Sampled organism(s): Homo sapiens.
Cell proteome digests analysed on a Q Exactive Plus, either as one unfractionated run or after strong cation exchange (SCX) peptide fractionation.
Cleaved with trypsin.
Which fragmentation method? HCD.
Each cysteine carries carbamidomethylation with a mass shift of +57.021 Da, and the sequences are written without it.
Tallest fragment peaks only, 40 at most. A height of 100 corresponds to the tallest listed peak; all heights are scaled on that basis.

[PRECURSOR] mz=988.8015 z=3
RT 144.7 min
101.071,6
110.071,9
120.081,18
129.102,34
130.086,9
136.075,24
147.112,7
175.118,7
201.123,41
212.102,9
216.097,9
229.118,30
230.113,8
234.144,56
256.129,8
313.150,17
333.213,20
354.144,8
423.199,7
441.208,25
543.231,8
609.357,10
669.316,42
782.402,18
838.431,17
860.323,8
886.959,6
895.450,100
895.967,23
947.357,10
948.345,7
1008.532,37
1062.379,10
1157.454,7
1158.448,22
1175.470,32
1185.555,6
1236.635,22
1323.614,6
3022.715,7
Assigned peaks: 147.112: y_1 +K, 234.144: y_2 +S, 333.213: y_3 +V, 609.357: y_5 +YL, 838.431: y_7 +ND, 895.450: y_8 +G, 1008.532: y_9 +L, 1236.635: y_11 +DL, 229.118: b_2 +DL, 948.345: b_9, 1062.379: b_10 +N, 1175.470: b_11 +L, 129.102: y_1-H2O, 130.086: y_1-NH3, 886.959: y_16-NH3^2, 1157.454: b_11-H2O, 1158.448: b_11-NH3, 201.123: a_2, 212.102: internal PN, 216.097: internal NT, 230.113: internal TQ, 313.150: internal PNT, 441.208: internal PNTQ, 669.316: internal PNTQLD, 101.071: Imm-Q, 136.075: Imm-Y
Potential peptides:
  DLSN(deam)GSEEDNLPNTQLDLLGNDYLVSK (more likely than not)
  DLSNGSEEDN(deam)LPNTQLDLLGNDYLVSK (less likely)
Same sequence; the site is what is uncertain.
Precursor neutral mass: 2963.383 Da